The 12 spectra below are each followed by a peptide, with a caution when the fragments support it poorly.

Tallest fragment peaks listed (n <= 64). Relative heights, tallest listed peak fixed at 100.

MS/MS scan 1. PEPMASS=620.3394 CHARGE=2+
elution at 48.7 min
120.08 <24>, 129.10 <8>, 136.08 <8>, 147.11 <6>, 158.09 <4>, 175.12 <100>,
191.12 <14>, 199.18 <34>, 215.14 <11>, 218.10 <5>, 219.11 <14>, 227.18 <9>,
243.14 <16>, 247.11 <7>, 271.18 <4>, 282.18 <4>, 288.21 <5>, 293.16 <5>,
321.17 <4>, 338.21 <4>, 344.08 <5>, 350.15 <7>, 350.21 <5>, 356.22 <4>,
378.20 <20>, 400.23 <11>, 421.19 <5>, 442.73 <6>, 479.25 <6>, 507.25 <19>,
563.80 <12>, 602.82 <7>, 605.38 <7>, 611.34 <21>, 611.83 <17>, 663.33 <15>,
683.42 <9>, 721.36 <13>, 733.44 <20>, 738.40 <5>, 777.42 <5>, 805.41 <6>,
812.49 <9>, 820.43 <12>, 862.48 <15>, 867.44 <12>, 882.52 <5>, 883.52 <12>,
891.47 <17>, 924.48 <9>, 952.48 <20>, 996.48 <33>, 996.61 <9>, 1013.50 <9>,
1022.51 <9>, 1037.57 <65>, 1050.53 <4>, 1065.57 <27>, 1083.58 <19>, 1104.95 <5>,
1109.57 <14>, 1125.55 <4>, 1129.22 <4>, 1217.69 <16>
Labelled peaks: 175.12 (y1 +R); 288.21 (y2 +L); 605.38 (y5 +GIF); 733.44 (y6 +Q); 862.48 (y7 +E); 1013.50 (y8 +E[+21.9819]); 563.80 (y9++ +L); 227.18 (b2 +LL); 378.20 (b3 +E[+21.9819]); 507.25 (b4 +E); 805.41 (b7 +QGI); 952.48 (b8 +F); 1065.57 (b9 +L); 158.09 (y1-NH3); 271.18 (y2-NH3); 996.48 (y8-NH3); 1109.57 (y9-NH3); 199.18 (a2); 350.21 (a3); 479.25 (a4); 777.42 (a7); 924.48 (a8); 1037.57 (a9); 611.34 (p-H2O++); 611.83 (p-NH3++); 120.08 (imm F)
Candidate: LLEEQGIFLR with a sodium ion in place of a proton (+21.982 Da) (unlocalised)
Est. probability: 90%
Competing matches: -

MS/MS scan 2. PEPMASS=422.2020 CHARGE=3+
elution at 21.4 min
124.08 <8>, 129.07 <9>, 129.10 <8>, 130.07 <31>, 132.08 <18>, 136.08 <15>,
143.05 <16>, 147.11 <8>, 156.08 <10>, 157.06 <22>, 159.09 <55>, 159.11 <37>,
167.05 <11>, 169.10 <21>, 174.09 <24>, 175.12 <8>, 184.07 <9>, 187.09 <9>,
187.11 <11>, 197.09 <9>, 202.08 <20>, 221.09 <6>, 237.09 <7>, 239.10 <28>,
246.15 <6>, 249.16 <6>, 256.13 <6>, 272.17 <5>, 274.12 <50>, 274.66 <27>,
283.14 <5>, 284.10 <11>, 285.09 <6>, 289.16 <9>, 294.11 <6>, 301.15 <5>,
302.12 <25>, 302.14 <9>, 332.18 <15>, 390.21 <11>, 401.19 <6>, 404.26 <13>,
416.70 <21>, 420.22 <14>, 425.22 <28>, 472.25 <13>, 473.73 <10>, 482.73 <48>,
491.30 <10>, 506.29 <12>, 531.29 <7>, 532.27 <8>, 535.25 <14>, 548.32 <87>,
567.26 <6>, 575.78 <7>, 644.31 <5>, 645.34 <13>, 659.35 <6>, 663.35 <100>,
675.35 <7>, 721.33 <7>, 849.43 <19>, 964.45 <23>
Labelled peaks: 147.11 (y1 +K); 404.26 (y3 +TR); 491.30 (y4 +S); 246.15 (y4++); 548.32 (y5 +G); 274.66 (y5++); 663.35 (y6 +N[+0.9840]); 332.18 (y6++); 849.43 (y7 +W); 425.22 (y7++); 964.45 (y8 +D); 482.73 (y8++); 532.27 (y9++ +V); 575.78 (y10++ +S); 202.08 (b2 +NS); 301.15 (b3 +V); 129.10 (y1-H2O); 531.29 (y5-NH3); 645.34 (y6-H2O); 416.70 (y7-NH3++); 473.73 (y8-H2O++); 184.07 (b2-H2O); 283.14 (b3-H2O); 174.09 (a2); 159.11 (internal-SV-CO); 169.10 (internal-SV-H2O); 187.11 (internal-SV); 274.12 (internal-DW-CO); 302.12 (internal-DW); 302.14 (internal-SVD); 159.09 (imm W)
Candidate: NSVDWN[+0.9840]GSTRK
Est. probability: 99%
Competing matches: -

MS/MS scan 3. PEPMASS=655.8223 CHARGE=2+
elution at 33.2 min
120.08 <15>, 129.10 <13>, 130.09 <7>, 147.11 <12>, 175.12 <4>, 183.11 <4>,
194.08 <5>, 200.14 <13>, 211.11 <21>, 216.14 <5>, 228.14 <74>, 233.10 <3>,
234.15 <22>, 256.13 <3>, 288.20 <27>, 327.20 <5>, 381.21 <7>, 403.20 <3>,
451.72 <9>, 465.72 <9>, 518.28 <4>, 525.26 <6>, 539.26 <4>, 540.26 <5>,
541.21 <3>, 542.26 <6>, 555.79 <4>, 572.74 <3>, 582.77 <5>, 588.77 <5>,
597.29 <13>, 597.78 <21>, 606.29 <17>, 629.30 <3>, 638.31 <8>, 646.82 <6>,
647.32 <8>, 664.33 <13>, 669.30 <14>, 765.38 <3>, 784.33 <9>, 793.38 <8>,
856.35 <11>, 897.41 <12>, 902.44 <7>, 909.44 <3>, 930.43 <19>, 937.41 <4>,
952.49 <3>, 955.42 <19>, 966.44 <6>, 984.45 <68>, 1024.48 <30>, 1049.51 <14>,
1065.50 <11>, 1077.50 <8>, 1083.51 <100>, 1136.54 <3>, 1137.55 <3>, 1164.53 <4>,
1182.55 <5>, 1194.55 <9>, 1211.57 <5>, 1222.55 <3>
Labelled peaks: 147.11 (y1 +K); 234.15 (y2 +S); 381.21 (y3 +F); 518.28 (y4 +H); 647.32 (y5 +E); 784.33 (y6 +D[+21.9819]); 897.41 (y7 +L); 984.45 (y8 +S); 1083.51 (y9 +V); 542.26 (y9++); 1211.57 (y10 +Q); 606.29 (y10++); 228.14 (b2 +VQ); 327.20 (b3 +V); 664.33 (b6 +SLD[+21.9819]); 793.38 (b7 +E); 930.43 (b8 +H); 465.72 (b8++); 1077.50 (b9 +F); 539.26 (b9++); 1164.53 (b10 +S); 582.77 (b10++); 129.10 (y1-H2O); 130.09 (y1-NH3); 216.14 (y2-H2O); 629.30 (y5-H2O); 966.44 (y8-H2O); 1065.50 (y9-H2O); 1194.55 (y10-NH3); 597.29 (y10-H2O++); 597.78 (y10-NH3++); 211.11 (b2-NH3); 200.14 (a2); 765.38 (a7); 902.44 (a8); 1049.51 (a9); 1136.54 (a10); 646.82 (p-H2O++); 120.08 (imm F); 1137.55 (a10 iso1)
Candidate: VQVSLDEHFSK and a sodium ion in place of a proton (+21.982 Da), position not fixed by the fragments
Est. probability: 90%
Competing matches: -

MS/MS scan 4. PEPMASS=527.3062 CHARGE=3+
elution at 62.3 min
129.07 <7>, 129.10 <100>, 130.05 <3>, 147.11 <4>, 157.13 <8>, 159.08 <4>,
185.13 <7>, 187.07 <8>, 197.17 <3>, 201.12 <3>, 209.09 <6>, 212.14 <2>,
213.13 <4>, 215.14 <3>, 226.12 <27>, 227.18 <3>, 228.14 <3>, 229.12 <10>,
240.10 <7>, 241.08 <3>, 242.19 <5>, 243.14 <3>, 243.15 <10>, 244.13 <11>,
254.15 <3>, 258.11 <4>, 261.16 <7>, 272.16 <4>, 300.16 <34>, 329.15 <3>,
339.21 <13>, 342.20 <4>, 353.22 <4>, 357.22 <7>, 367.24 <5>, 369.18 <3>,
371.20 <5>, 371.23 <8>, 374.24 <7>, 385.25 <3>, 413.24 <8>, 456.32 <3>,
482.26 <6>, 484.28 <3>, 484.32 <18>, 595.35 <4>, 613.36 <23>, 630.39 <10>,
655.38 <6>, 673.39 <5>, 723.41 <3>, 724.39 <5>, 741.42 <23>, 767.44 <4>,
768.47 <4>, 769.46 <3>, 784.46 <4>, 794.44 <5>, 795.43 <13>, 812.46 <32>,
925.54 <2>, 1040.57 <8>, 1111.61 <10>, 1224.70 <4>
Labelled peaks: none made
Candidate: no confident match

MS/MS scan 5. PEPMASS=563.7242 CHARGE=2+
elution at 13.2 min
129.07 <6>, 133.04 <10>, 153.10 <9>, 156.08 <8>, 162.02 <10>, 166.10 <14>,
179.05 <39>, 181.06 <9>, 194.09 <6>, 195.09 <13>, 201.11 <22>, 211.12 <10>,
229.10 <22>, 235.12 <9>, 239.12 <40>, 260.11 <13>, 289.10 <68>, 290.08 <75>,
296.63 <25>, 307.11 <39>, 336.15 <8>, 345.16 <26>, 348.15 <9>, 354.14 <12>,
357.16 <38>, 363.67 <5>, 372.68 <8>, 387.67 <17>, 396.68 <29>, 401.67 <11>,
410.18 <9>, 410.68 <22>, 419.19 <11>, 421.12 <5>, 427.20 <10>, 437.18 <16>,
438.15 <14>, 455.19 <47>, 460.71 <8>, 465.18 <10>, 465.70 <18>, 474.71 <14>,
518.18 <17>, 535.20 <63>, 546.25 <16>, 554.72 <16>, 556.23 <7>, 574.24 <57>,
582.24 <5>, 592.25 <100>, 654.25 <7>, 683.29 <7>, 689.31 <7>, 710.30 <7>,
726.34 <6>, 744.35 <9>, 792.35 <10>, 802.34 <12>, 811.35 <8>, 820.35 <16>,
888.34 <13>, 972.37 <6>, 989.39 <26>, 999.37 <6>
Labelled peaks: 179.05 (y1 +C[+57.0215]); 307.11 (y2 +Q); 438.15 (y3 +M); 535.20 (y4 +P); 888.34 (y7 +TDH); 989.39 (y8 +T); 239.12 (b2 +HT); 455.19 (b4 +TD); 592.25 (b5 +H); 296.63 (b5++); 689.31 (b6 +P); 345.16 (b6++); 820.35 (b7 +M); 410.68 (b7++); 474.71 (b8++ +Q); 289.10 (y2-H2O); 290.08 (y2-NH3); 421.12 (y3-NH3); 518.18 (y4-NH3); 972.37 (y8-NH3); 437.18 (b4-H2O); 574.24 (b5-H2O); 336.15 (b6-H2O++); 802.34 (b7-H2O); 401.67 (b7-H2O++); 465.70 (b8-H2O++); 211.12 (a2); 427.20 (a4); 792.35 (a7); 554.72 (p-H2O++); 201.11 (internal-PM-CO); 229.10 (internal-PM); 235.12 (internal-HP); 260.11 (internal-MQ); 354.14 (internal-TDH); 357.16 (internal-PMQ); 133.04 (imm C(cam))
Candidate: HTTDHPMQC[+57.0215]
Est. probability: 99%
Competing matches: -

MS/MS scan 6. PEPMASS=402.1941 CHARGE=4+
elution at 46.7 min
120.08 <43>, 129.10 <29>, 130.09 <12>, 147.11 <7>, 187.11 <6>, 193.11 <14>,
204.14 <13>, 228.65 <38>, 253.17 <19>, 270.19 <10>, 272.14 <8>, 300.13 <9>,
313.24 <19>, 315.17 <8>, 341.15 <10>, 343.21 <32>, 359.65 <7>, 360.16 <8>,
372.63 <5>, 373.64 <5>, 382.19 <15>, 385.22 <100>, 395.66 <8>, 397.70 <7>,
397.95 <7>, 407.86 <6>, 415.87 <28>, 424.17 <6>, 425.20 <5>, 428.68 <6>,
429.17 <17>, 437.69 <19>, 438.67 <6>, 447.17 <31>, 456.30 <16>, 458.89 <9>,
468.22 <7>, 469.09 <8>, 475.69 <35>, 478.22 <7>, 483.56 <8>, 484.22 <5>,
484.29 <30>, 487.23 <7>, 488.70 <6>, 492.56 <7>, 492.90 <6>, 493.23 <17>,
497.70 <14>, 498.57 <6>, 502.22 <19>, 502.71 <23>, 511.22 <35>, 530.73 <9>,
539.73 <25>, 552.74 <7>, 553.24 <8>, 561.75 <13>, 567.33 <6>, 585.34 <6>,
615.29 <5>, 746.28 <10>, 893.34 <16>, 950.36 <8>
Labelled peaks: 147.11 (y1 +K); 204.14 (y2 +G); 437.69 (y7++); 511.22 (y8++ +F); 561.75 (y9++ +T); 270.19 (b2 +IR); 385.22 (b3 +D); 193.11 (b3++); 484.29 (b4 +V); 585.34 (b5 +T); 129.10 (y1-H2O); 130.09 (y1-NH3); 187.11 (y2-NH3); 315.17 (y3-H2O); 372.63 (y6-NH3++); 428.68 (y7-H2O++); 429.17 (y7-NH3++); 502.22 (y8-H2O++); 502.71 (y8-NH3++); 552.74 (y9-H2O++); 553.24 (y9-NH3++); 253.17 (b2-NH3); 567.33 (b5-H2O); 456.30 (a4); 397.70 (p-H2O++++); 272.14 (internal-RD); 120.08 (imm F); 397.95 (p-H2O++++ iso1)
Candidate: IRDVTFLFNEEGK, carrying a calcium ion in place of two protons (+37.947 Da) at an undetermined site
Est. probability: 90%
Competing matches: -

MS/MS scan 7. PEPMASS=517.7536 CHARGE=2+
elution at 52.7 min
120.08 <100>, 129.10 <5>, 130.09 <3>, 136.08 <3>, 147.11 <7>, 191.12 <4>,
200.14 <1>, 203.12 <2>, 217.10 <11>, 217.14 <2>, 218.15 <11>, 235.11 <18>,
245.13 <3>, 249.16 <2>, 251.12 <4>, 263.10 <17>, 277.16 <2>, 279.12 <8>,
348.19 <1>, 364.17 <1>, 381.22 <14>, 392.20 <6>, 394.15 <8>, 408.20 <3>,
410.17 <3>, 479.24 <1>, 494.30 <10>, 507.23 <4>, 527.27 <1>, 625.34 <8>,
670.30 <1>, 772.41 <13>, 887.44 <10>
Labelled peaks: 147.11 (y1 +K); 218.15 (y2 +A); 381.22 (y3 +Y); 494.30 (y4 +L); 625.34 (y5 +M); 772.41 (y6 +F); 887.44 (y7 +D); 263.10 (b2 +FD); 410.17 (b3 +F); 129.10 (y1-H2O); 130.09 (y1-NH3); 200.14 (y2-H2O); 235.11 (a2); 217.14 (internal-ML-CO); 245.13 (internal-ML); 249.16 (internal-LY-CO); 251.12 (internal-FM-CO); 277.16 (internal-LY); 279.12 (internal-FM); 348.19 (internal-LYA); 392.20 (internal-FML); 394.15 (internal-DFM); 408.20 (internal-MLY); 479.24 (internal-MLYA); 507.23 (internal-DFML); 120.08 (imm F); 136.08 (imm Y)
Candidate: FDFMLYAK
Est. probability: 99%
Competing matches: -

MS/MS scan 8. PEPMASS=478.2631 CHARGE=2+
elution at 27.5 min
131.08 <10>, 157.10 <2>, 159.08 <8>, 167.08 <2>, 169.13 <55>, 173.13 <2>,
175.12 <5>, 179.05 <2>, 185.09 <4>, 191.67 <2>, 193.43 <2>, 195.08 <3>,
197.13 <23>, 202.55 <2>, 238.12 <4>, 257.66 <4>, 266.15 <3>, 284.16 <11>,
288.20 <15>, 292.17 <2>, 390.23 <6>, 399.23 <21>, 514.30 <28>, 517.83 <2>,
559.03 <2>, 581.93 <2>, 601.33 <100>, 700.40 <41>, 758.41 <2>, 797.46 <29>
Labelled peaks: 175.12 (y1 +R); 288.20 (y2 +L); 514.30 (y4 +PE); 257.66 (y4++); 601.33 (y5 +S); 700.40 (y6 +V); 797.46 (y7 +P); 399.23 (y7++); 159.08 (b2 +AS); 292.17 (y5-H2O++); 390.23 (y7-H2O++); 238.12 (b3-H2O); 131.08 (a2); 157.10 (internal-SP-CO); 167.08 (internal-SP-H2O); 169.13 (internal-PV-CO); 185.09 (internal-SP); 197.13 (internal-PV); 266.15 (internal-SPV-H2O); 284.16 (internal-SPV)
Candidate: ASPVSPELR
Est. probability: 99%
Competing matches: -

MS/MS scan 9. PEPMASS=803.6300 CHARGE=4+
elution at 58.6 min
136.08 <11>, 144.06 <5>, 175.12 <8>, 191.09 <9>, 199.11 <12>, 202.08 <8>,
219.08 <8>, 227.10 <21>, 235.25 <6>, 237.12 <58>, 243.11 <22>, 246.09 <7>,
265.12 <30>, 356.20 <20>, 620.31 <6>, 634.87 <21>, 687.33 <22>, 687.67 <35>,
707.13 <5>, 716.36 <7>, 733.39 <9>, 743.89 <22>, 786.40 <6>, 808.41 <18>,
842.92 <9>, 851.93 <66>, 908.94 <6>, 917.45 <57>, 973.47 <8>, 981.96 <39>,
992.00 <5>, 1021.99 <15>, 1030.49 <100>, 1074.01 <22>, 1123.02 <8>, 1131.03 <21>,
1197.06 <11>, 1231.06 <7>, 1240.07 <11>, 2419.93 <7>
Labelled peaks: 175.12 (y1 +R); 634.87 (y10++); 743.89 (y12++ +CD); 808.41 (y13++ +E); 851.93 (y14++ +S); 917.45 (y15++ +M); 981.96 (y16++ +E); 1030.49 (y17++ +P); 687.33 (y17+++); 1074.01 (y18++ +S); 1131.03 (y19++ +N); 1240.07 (y21++ +SM); 265.12 (b2 +TY); 620.31 (b5 +INQ); 733.39 (b6 +L); 842.92 (y14-H2O++); 908.94 (y15-NH3++); 1021.99 (y17-NH3++); 1231.06 (y21-H2O++); 237.12 (a2); 191.09 (internal-SM-CO); 199.11 (internal-PE-CO); 202.08 (internal-NS); 219.08 (internal-SM); 227.10 (internal-PE); 243.11 (internal-NQ); 246.09 (internal-MN); 356.20 (internal-INQ); 136.08 (imm Y); 687.67 (y17+++ iso1)
Candidate: TYINQLSMNSPEMSECDILHTLRWSSR
Est. probability: 99%
Competing matches: -

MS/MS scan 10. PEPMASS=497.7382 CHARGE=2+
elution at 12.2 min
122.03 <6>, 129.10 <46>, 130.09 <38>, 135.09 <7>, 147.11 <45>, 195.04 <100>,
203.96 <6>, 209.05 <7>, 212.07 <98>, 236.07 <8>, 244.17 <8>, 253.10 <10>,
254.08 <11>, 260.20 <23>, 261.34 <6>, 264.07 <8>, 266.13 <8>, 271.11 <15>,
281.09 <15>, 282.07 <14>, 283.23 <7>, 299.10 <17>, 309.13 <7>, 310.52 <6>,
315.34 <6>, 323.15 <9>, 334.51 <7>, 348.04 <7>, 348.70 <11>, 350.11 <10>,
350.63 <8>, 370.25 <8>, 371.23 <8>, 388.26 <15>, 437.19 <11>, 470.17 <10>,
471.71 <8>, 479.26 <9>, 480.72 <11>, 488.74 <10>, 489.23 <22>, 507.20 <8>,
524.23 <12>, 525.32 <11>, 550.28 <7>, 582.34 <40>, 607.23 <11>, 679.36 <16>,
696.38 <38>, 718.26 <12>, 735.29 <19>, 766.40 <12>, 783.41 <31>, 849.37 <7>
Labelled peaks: 147.11 (y1 +K); 260.20 (y2 +L); 388.26 (y3 +Q); 525.32 (y4 +H); 582.34 (y5 +G); 696.38 (y6 +N); 348.70 (y6++); 783.41 (y7 +S); 212.07 (b2 +N[-17.0265]N); 299.10 (b3 +S); 470.17 (b5 +NG); 607.23 (b6 +H); 735.29 (b7 +Q); 129.10 (y1-H2O); 130.09 (y1-NH3); 370.25 (y3-H2O); 371.23 (y3-NH3); 679.36 (y6-NH3); 766.40 (y7-NH3); 195.04 (b2-NH3); 281.09 (b3-H2O); 282.07 (b3-NH3); 718.26 (b7-NH3); 271.11 (a3); 488.74 (p-H2O++); 489.23 (p-NH3++); 266.13 (internal-HQ); 309.13 (internal-NGH); 323.15 (internal-GHQ); 437.19 (internal-NGHQ)
Candidate: N[-17.0265]NSNGHQLK
Est. probability: 35%
Competing matches: NN[-17.0265]SNGHQLK 35%; another sequence or form 30%
The doubt is over which residue is modified.

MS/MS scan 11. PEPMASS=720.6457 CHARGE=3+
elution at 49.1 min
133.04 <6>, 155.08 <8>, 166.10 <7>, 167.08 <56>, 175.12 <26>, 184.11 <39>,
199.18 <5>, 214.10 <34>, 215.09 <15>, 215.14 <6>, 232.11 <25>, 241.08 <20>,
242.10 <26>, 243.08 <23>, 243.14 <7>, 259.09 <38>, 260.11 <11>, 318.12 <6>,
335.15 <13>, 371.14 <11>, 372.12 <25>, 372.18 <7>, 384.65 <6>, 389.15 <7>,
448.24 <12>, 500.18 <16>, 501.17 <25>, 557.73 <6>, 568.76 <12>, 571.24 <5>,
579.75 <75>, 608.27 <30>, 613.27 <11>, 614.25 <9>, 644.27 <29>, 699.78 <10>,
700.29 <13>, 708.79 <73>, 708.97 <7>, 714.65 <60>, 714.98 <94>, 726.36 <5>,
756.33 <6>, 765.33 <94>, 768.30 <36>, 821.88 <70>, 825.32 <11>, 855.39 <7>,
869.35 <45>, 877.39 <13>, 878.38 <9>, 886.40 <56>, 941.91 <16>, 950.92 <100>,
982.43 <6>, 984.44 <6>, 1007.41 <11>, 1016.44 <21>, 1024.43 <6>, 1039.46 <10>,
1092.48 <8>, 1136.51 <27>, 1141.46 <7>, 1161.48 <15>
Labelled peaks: 175.12 (y1 +R); 335.15 (y2 +C[+57.0215]); 448.24 (y3 +I); 608.27 (y4 +C[+57.0215]); 768.30 (y5 +C[+57.0215]); 384.65 (y5++); 869.35 (y6 +T); 982.43 (y7 +L); 1039.46 (y8 +G); 1136.51 (y9 +P); 568.76 (y9++); 708.79 (y11++ +E[+21.9819]E); 765.33 (y12++ +I); 821.88 (y13++ +L); 886.40 (y14++ +E); 950.92 (y15++ +E); 1016.44 (y16++ +M); 260.11 (b2 +QM); 389.15 (b3 +E); 1024.43 (b8); 318.12 (y2-NH3); 699.78 (y11-H2O++); 756.33 (y12-H2O++); 941.91 (y15-H2O++); 242.10 (b2-H2O); 243.08 (b2-NH3); 371.14 (b3-H2O); 372.12 (b3-NH3); 500.18 (b4-H2O); 501.17 (b4-NH3); 613.27 (b5-H2O); 614.25 (b5-NH3); 726.36 (b6-H2O); 1007.41 (b8-NH3); 1161.48 (b10-NH3); 232.11 (a2); 714.65 (p-H2O+++); 714.98 (p-NH3+++); 155.08 (internal-PG); 215.14 (internal-LT); 241.08 (internal-EE-H2O); 243.14 (internal-EL); 259.09 (internal-EE); 133.04 (imm C(cam)); 700.29 (y11-H2O++ iso1)
Candidate: QMEELIEEPGLTC[+57.0215]C[+57.0215]IC[+57.0215]R and a sodium ion in place of a proton (+21.982 Da), position not fixed by the fragments
Est. probability: 90%
Competing matches: -

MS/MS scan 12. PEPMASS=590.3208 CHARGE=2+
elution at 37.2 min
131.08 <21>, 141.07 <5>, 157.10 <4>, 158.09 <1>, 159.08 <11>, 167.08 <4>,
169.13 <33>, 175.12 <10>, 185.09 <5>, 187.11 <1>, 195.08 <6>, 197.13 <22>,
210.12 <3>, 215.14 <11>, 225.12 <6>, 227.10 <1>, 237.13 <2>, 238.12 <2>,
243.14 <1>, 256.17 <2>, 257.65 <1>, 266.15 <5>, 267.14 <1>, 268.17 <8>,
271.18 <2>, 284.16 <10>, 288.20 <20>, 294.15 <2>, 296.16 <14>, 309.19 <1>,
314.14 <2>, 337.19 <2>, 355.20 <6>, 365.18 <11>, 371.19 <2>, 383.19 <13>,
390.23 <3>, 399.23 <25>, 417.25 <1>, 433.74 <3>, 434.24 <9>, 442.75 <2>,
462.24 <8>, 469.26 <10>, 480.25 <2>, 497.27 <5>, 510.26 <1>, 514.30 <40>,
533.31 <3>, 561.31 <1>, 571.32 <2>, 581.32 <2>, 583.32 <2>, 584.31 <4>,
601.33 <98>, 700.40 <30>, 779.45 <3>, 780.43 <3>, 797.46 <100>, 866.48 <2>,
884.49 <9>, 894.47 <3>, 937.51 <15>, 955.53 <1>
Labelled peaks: 175.12 (y1 +R); 288.20 (y2 +L); 417.25 (y3 +E); 514.30 (y4 +P); 601.33 (y5 +S); 700.40 (y6 +V); 797.46 (y7 +P); 399.23 (y7++); 884.49 (y8 +S); 442.75 (y8++); 955.53 (y9 +A); 225.12 (b2 +[-18.0106]-EL); 296.16 (b3 +A); 383.19 (b4 +S); 480.25 (b5 +P); 158.09 (y1-NH3); 271.18 (y2-NH3); 497.27 (y4-NH3); 583.32 (y5-H2O); 584.31 (y5-NH3); 779.45 (y7-H2O); 780.43 (y7-NH3); 390.23 (y7-H2O++); 866.48 (y8-H2O); 433.74 (y8-H2O++); 937.51 (y9-H2O); 469.26 (y9-H2O++); 365.18 (b4-H2O); 462.24 (b5-H2O); 561.31 (b6-H2O); 197.13 (a2); 268.17 (a3); 355.20 (a4); 581.32 (p-H2O++); 131.08 (internal-AS-CO); 141.07 (internal-AS-H2O); 157.10 (internal-SP-CO); 159.08 (internal-AS); 167.08 (internal-SP-H2O); 185.09 (internal-SP); 187.11 (internal-VS); 215.14 (internal-EL-CO); 227.10 (internal-PE); 243.14 (internal-EL); 266.15 (internal-SPV-H2O); 284.16 (internal-SPV); 314.14 (internal-SPE); 371.19 (internal-SPVS); 510.26 (internal-PVSPE)
Candidate: [-18.0106]-ELASPVSPELR
Est. probability: 65%
Competing matches: another sequence or form 35%

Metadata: The proteins were cleaved with trypsin. Spectra were acquired by HCD fragmentation; the instrument was Orbitrap Exploris 480.